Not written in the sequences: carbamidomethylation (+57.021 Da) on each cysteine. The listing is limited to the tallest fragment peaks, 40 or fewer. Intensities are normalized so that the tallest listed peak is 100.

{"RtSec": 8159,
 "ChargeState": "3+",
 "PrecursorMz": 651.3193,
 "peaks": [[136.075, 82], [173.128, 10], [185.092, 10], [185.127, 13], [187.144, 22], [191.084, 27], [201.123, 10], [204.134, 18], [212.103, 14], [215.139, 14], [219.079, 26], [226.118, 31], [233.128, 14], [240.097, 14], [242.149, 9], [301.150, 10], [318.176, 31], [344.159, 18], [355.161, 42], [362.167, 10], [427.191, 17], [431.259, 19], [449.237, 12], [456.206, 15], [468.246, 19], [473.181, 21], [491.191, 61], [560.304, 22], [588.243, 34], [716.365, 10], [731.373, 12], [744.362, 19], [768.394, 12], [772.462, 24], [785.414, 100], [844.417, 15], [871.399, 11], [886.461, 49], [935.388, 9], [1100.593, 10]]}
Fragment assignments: 204.13 (y2+ +GK); 318.18 (y3+ +N); 431.26 (y4+ +I); 560.30 (y5+ +E); 785.41 (y7+ +PQ); 886.46 (y8+ +T); 1100.59 (y10+ +TI); 219.08 (b2+ +M(ox)A); 491.19 (b5+ +GTN); 588.24 (b6+ +P); 301.15 (y3-NH3+); 768.39 (y7-NH3+); 212.10 (b3-CH4SO+); 427.19 (b5-CH4SO+); 473.18 (b5-H2O+); 935.39 (b9-H2O+); 191.08 (a2+); 187.14 (internal-TI-CO); 215.14 (internal-TI); 226.12 (internal-PQ); 344.16 (internal-PYT-H2O); 355.16 (internal-PQE); 362.17 (internal-PYT); 456.21 (internal-TPQE); 468.25 (internal-PQEI); 136.08 (Y immonium)
Sequence: M(ox)AGTNPYTTITPQEINGK
Probability: 99%
Elemental formula: C83H134N22O30S
Calculated mass: 1950.9357 Da
Error: +0.2 ppm
Explained intensity: 80%

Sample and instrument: Sample: Homo sapiens. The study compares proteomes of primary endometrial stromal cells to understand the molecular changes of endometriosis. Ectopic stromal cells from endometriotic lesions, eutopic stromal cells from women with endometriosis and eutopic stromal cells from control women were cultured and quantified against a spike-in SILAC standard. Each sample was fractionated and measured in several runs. Recorded for this sample: material: eutopic endometrial stromal cells; clinical group: control (no endometriosis); method: SILAC spike-in standard, Q Exactive LC-MS/MS. Method used for fragmentation: HCD.